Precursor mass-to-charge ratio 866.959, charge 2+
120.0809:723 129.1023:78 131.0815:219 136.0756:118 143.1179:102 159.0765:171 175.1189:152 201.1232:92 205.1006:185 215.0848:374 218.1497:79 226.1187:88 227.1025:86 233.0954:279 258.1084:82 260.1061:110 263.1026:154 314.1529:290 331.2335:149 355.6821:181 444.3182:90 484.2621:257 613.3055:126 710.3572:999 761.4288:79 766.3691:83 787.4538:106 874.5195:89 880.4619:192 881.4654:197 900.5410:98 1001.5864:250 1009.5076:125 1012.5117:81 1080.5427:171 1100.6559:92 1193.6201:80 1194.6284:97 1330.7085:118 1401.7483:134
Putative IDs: {"MTVADDVTLDDLILAK": "99%"}
PTMs: none
Formula: C75H129N17O27S
Backbone bonds with an ion: 10 of 15
Source protein: 26S proteasome regulatory subunit 4 (PSMC1, A0A8P4GJ19)
Position in protein: 355-370
Protein's organism: Dicentrarchus labrax
Measured neutral mass: 1731.903 Da
Order not shown by the fragments: M1-T2, D10-L12, A15-K16
Explained peaks: 129.1023: y1-H2O | 201.1232: y2-NH3 | 205.1006: a2 | 215.0848: b2-H2O | 218.1497: y2 | 233.0954: b2 | 314.1529: b3-H2O | 331.2335: y3 | 444.3182: y4 | 787.4538: y7 | 900.5410: y8 | 1001.5864: y9 | 1100.6559: y10 | 1330.7085: y12 | 1401.7483: y13
Likely also present: SAFDSTMETMQYPQIHTIAIIAEGIPEAHTR/4 at m/z 865.42, with 159.0765: b2 | 175.1189: y1 | 484.2621: y4 | 613.3055: y5 | 710.3572: y6 | 880.4619: y8 | 1009.5076: y9 | 1080.5427: y10 | 1193.6201: y11

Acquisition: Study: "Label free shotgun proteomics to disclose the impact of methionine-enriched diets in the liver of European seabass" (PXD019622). Sample species: Dicentrarchus labrax. The sample: material: liver; time: 85 days of feeding. Proteolysis was carried out with trypsin. These spectra were measured on Q Exactive.